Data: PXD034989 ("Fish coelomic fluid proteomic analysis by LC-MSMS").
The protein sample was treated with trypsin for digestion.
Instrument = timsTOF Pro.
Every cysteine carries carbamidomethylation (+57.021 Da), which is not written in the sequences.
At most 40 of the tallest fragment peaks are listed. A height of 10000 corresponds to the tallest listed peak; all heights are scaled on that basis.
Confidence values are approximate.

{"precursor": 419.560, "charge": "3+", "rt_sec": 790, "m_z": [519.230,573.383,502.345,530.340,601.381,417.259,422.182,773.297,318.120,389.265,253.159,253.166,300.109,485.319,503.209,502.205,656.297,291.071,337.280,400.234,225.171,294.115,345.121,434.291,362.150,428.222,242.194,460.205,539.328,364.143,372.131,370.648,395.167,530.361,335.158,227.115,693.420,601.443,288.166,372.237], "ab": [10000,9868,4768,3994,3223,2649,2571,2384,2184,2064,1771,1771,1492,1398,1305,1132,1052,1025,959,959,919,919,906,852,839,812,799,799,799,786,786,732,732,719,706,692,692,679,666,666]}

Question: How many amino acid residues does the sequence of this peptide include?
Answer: 10 residues in total.

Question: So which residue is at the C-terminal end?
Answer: The residue is arginine (R).

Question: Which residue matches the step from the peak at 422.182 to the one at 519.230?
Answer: gap=97.048; residue=proline (P); residue mass=97.053

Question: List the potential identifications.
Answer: RLFLAHPSCR
Reliability: 0.99

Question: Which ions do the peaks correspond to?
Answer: 242.194 [a2] | 253.166 [b2-NH3] | 318.120 [y2-NH3] | 345.121 [internal-PSC] | 389.265 [a3] | 400.234 [b3-NH3] | 417.259 [b3] | 422.182 [y3] | 502.205 [y4-NH3] | 502.345 [a4] | 519.230 [y4] | 530.340 [b4] | 573.383 [a5] | 601.381 [b5] | 656.297 [y5]

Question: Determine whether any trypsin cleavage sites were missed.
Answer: 1 (after R1).